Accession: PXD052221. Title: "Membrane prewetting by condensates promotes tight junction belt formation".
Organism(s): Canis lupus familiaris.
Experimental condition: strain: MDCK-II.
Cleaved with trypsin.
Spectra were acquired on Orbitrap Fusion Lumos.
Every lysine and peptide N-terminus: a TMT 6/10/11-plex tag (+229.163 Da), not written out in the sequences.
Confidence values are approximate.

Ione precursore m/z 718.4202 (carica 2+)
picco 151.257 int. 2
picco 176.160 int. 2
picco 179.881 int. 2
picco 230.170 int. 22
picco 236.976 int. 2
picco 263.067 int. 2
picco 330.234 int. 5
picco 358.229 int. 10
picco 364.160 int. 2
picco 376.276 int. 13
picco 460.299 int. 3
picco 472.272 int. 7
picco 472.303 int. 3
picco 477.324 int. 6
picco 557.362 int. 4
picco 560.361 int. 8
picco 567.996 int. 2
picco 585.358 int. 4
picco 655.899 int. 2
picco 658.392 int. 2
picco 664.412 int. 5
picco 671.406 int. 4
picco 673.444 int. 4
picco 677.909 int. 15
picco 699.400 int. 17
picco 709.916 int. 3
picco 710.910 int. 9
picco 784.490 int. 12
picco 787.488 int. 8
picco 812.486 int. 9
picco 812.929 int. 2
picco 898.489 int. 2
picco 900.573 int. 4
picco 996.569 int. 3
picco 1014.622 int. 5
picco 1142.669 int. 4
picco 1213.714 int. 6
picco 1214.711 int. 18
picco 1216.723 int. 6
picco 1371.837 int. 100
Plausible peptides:
1) QNLNIM[Oxidation]TK (confidence 99%)
Calculated mass: 1434.8270 Da
Matched intensity: 45%
Bonds covered: 7 of 7
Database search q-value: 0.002
Observed mass: 1434.826 Da
Residues the ladder does not order: none
Explained peaks:
m/z 376.276: y1
m/z 477.324: y2
m/z 358.229: b1
m/z 472.272: b2
m/z 585.358: b3
m/z 699.400: b4
m/z 812.486: b5
m/z 460.299: y2-NH3
m/z 560.361: y3-CH4SO
m/z 673.444: y4-CH4SO
m/z 787.488: y5-CH4SO
m/z 900.573: y6-CH4SO
m/z 1014.622: y7-CH4SO
m/z 996.569: b7-CH4SO
m/z 330.234: a1
m/z 557.362: a3
m/z 671.406: a4
m/z 784.490: a5
m/z 709.916: p-NH3++
m/z 230.170: tag ion